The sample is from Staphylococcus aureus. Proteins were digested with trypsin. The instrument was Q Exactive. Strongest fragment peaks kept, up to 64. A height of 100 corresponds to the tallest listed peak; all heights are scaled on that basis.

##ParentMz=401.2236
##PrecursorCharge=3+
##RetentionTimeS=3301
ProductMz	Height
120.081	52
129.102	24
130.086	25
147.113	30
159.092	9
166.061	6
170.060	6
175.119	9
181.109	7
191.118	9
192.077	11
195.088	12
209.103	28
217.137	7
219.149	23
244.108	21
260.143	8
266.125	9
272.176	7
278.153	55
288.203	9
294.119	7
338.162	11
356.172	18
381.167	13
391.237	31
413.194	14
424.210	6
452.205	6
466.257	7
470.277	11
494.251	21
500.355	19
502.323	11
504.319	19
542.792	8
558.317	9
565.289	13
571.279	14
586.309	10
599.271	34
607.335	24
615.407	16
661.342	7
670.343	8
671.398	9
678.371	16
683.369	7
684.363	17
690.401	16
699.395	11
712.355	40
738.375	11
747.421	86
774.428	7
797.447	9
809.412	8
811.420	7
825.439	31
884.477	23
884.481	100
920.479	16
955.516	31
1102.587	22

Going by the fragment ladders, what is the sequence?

Precursor (3+) at m/z 401.2236: neutral mass 1200.649 Da.

y series, read from the C-terminus, beginning at water plus a proton (19.018):
y1 147.113: +128.095 = K
y2 278.153: +131.040 = M
y3 391.237: +113.084 = L/I
y4 504.319: +113.082 = L/I
y5 690.401: +186.082 = W
y6 747.421: +57.020 = G
y7 884.481: +137.060 = H
y8 955.516: +71.035 = A
y9 1102.587: +147.071 = F
MH+ exceeds the last y ion by 99.07, corresponding to V

The matching peptide is VFAHGWILMK; 1200.648 Da is its calculated mass. The masses do not tell L from I, so that choice is not read from the ladders.

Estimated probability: 99%
Annotation: y7 884.481; y6 747.421; y2 278.153; imm(F) 120.081; y8 955.516; y3 391.237; y1 147.113; internal AH 209.103; y1-NH3 130.086; y1-H2O 129.102; a2 219.149; y9 1102.587; b5-H2O 494.251; internal GW 244.108; y4 504.319; internal FAH 356.172; y5 690.401; internal FAHG 413.194; internal HGW 381.167; internal HG 195.088; internal GWIL 470.277; imm(W) 159.092; internal AHG 266.125; y2-H2O 260.143; b7 811.420; internal AH-CO 181.109; internal AHGW 452.205